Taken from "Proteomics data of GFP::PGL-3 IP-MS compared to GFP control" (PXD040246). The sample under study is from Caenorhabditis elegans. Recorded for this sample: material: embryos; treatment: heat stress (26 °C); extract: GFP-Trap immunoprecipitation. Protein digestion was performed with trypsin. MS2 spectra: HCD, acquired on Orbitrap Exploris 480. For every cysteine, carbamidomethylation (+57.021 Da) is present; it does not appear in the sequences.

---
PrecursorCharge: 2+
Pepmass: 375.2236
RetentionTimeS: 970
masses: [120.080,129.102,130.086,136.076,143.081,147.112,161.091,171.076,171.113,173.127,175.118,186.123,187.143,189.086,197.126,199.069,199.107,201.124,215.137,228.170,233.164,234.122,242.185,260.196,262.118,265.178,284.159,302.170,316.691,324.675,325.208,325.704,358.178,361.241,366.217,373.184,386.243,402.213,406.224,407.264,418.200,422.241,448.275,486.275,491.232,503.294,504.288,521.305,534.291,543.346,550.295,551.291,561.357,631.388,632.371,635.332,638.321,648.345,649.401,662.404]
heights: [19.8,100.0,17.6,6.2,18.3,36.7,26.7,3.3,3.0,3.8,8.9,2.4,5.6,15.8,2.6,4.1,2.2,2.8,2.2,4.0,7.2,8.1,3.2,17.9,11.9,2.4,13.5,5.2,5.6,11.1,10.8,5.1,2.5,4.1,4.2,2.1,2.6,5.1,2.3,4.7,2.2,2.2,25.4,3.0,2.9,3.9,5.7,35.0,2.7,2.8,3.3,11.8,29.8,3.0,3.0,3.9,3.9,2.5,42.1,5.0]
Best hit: STISTLK
Assignment confidence: high
PTMs: none
Molecular formula: C32H60N8O12
Precursor error: -0.6 ppm
Share of listed intensity explained: 51%
Cleavages seen: 6 of 6
Observed mass: 748.433 Da
Stretches of unproven order: none
Peak assignments: y1-H2O+ (129.10); y1-NH3+ (130.09); y1+ (147.11); a2+ (161.09); b2-H2O+ (171.08); b2+ (189.09); y2-H2O+ (242.19); y2+ (260.20); b3-H2O+ (284.16); b3+ (302.17); y3+ (361.24); prec-H2O++ (366.22); y4+ (448.28); y5-H2O+ (543.35); y5+ (561.36); y6+ (662.40)